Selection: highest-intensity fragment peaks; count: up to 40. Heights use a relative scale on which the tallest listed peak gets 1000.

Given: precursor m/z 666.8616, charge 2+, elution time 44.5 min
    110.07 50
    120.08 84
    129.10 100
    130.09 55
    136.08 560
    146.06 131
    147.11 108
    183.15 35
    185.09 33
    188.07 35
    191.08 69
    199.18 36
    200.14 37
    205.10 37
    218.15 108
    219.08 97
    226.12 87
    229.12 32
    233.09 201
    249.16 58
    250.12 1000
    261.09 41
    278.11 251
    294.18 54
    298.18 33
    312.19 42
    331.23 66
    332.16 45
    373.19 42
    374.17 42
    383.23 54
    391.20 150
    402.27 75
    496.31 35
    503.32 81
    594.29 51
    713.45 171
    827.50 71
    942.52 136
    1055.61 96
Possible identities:
#1 NYLDNPLTALAK 0.99
Calculated mass: 1331.7085 Da | Intensity explained: 76% | Taxon: Aliivibrio salmonicida | Observed mass: 1331.709 Da
Peak identities: a2 at 250.12; imm. Y at 136.08; b2 at 278.11; y7 at 713.45; b3 at 391.20; y9 at 942.52; y1 at 147.11; y2 at 218.15; y1-H2O at 129.10; y10 at 1055.61; y5 at 503.32; y4 at 402.27; y8 at 827.50; y3 at 331.23; y1-NH3 at 130.09; internal PLTA at 383.23; internal PLT-H2O at 294.18; internal PLT at 312.19; b3-H2O at 373.19; b3-NH3 at 374.17; b2-NH3 at 261.09; y2-H2O at 200.14; internal PLTAL at 496.31; internal LD at 229.12

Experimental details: Source organism: Aliivibrio salmonicida LFI1238. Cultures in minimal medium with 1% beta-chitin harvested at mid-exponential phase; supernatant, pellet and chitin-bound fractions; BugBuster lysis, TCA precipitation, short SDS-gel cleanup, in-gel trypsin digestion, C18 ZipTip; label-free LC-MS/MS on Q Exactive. Sample conditions: strain: LFI1238; medium: minimal medium with 1% beta-chitin as sole carbon source; time: mid-exponential phase. The proteins had been digested by trypsin. Data were collected with HCD fragmentation on Q Exactive.